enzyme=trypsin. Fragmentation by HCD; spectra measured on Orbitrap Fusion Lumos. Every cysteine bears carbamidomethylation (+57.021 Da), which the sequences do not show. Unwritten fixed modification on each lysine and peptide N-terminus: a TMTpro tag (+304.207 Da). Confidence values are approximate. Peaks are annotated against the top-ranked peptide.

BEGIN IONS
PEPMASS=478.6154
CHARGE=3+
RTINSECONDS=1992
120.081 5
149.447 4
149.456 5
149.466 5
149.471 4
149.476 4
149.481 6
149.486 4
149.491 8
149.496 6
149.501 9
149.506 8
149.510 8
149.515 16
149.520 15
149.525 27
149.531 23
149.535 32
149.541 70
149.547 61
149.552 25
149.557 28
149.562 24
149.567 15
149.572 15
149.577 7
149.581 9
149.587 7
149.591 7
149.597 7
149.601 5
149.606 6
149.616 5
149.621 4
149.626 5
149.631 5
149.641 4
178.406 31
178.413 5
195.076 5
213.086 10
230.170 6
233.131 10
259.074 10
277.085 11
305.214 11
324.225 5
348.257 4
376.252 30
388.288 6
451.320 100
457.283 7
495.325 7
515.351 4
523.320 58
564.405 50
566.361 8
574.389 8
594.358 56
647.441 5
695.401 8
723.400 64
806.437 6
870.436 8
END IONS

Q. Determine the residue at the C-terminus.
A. That is lysine (K).

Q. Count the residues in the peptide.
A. Number of residues: 7.

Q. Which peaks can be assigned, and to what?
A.
| m/z | ion |
|---|---|
| 451.320 | y1 +K |
| 564.405 | y2 +L |
| 376.252 | b1 +A |
| 523.320 | b2 +F |
| 594.358 | b3 +A |
| 723.400 | b4 +E |
| 870.436 | b5 +M[Oxidation] |
| 647.441 | y3-CH4SO |
| 806.437 | b5-CH4SO |
| 348.257 | a1 |
| 495.325 | a2 |
| 566.361 | a3 |
| 695.401 | a4 |
| 457.283 | precursor-CH4SO+++ |
| 120.081 | immonium F |
| 305.214 | intact tag |

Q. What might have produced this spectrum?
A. AFAEM[Oxidation]LK
Confidence: very high, 99%

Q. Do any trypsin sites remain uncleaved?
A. It has none.

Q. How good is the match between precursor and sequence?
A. Using the theoretical m/z of 478.6154, one obtains an error of -0.1 ppm.